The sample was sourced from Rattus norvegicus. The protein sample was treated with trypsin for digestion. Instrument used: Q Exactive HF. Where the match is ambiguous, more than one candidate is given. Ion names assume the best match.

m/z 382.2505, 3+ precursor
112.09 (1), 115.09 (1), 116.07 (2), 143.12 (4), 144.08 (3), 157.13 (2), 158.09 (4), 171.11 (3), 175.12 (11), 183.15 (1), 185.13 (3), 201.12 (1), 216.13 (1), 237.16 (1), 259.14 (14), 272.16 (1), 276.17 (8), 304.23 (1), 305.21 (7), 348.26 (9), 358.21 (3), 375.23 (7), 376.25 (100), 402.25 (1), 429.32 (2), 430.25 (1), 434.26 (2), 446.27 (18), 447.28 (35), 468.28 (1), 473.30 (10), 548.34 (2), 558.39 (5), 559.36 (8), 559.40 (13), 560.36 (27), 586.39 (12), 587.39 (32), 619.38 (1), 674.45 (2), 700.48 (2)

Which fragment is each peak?
- R-NH3 immonium, 112.09
- int AV-CO, 143.12
- int IA-CO, 157.13
- y1-NH3, 158.09
- int AV, 171.11
- y1, 175.12
- int IA, 185.13
- int VT, 201.12
- y2-NH3, 259.14
- int AVT, 272.16
- y2, 276.17
- intact tag, 305.21
- a1, 348.26
- y3-NH3, 358.21
- y3, 375.23
- b1, 376.25
- y4, 446.27
- b2, 473.30
- a3, 558.39
- y5, 559.36
- b3, 586.39

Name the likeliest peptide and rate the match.
(tmtpro)-APIIAVTR (confident)

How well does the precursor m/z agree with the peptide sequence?
Referenced to the computed m/z of 382.2506, the error is -0.3 ppm.